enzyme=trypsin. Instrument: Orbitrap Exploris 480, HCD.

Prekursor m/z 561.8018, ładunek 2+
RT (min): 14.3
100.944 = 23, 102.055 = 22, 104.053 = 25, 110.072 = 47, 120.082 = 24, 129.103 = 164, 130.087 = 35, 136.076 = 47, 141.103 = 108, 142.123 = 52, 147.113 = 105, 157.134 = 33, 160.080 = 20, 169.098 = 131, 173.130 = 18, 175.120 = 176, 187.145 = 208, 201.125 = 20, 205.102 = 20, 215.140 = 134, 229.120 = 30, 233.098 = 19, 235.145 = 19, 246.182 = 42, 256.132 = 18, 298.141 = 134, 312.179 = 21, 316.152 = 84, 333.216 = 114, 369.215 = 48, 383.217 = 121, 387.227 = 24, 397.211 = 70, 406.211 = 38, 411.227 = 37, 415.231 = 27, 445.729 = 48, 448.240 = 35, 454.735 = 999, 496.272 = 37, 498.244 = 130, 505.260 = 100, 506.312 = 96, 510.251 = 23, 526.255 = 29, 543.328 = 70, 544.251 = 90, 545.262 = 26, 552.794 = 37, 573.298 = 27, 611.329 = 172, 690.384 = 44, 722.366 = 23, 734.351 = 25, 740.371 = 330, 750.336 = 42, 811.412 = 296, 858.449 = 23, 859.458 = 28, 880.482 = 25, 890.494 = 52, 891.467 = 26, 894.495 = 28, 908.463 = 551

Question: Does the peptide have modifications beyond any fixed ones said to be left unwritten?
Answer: No, nothing to report.

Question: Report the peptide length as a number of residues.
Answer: 10 residues in total.

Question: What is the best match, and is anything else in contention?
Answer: {"ITPAELDAHR": "99%"}

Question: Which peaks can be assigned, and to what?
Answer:
ion	m/z
y_1	175.120
y_2	312.179
y_3	383.217
y_4	498.244
y_5	611.329
y_7++	406.211
y_8	908.463
y_8++	454.735
y_9++	505.260
b_2	215.140
y_8-H2O++	445.729
a_2	187.145
prec-H2O++	552.794
internal PA-CO	141.103
internal PA	169.098
internal LD-CO	201.125
internal LD	229.120
internal PAE	298.141
internal PAEL	411.227
internal PAELD	526.255
immonium E	102.055
immonium H	110.072

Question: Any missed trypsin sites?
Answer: No, none.

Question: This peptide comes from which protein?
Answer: Aminotransferase (aspB, Q725H3, Nitratidesulfovibrio vulgaris), residues 151 to 160.